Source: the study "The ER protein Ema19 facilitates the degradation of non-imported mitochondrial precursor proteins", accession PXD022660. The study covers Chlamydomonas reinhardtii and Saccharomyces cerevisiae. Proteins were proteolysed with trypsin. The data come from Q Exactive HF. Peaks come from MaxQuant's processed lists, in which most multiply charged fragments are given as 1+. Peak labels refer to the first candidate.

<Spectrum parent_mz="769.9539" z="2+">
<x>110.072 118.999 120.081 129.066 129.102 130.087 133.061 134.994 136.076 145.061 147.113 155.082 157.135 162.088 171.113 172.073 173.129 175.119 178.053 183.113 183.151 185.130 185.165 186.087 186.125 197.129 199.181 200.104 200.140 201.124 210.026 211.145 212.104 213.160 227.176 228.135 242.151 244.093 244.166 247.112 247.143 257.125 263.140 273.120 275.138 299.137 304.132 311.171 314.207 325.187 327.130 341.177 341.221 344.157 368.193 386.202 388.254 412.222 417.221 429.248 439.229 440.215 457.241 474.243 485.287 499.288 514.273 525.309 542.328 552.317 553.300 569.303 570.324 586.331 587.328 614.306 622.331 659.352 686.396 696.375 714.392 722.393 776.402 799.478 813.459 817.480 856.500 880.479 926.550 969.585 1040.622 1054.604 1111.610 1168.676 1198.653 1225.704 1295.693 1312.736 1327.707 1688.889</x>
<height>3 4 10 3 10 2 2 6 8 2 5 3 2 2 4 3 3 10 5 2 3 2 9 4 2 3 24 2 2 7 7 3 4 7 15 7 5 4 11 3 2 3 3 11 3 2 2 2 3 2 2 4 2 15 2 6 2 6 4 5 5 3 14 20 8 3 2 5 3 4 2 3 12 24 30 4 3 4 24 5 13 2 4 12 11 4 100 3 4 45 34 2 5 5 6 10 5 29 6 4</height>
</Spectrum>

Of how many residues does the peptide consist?
Residue count: 17.

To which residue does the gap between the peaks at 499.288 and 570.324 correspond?
They sit 71.036 apart, and that matches alanine (A) (residue mass 71.037).

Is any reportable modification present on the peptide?
No, none.

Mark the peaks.
175.119 (y1) | 417.221 (y5) | 474.243 (y6) | 587.328 (y7) | 686.396 (y8) | 799.478 (y9) | 856.500 (y10) | 969.585 (y11) | 1040.622 (y12) | 1168.676 (y13) | 1225.704 (y14) | 1312.736 (y15) | 227.176 (b2) | 314.207 (b3) | 499.288 (b5) | 570.324 (b6) | 552.317 (b6-H2O) | 553.300 (b6-NH3) | 199.181 (a2) | 542.328 (a6) | 129.066 (internal-GA) | 145.061 (internal-SG) | 157.135 (internal-AI-CO) | 171.113 (internal-IG) | 172.073 (internal-GGG) | 173.129 (internal-LS-CO) | 183.113 (internal-LS-H2O) | 185.130 (internal-AI) | 185.165 (internal-LV-CO) | 186.087 (internal-GQ) | 200.104 (internal-QA) | 201.124 (internal-LS) | 213.160 (internal-LV) | 228.135 (internal-LGG) | 242.151 (internal-AIG) | 257.125 (internal-GQA) | 273.120 (internal-SGQ) | 344.157 (internal-SGQA) | 386.202 (internal-LSGQ)

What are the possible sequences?
ILSGQAIGLVLGGGGAR
Assignment confidence: 0.99

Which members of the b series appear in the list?
b2, b3, b5 and b6.

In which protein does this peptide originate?
Lysophospholipase NTE1 (NTE1, Q04958, Saccharomyces cerevisiae), residues 1365 to 1381.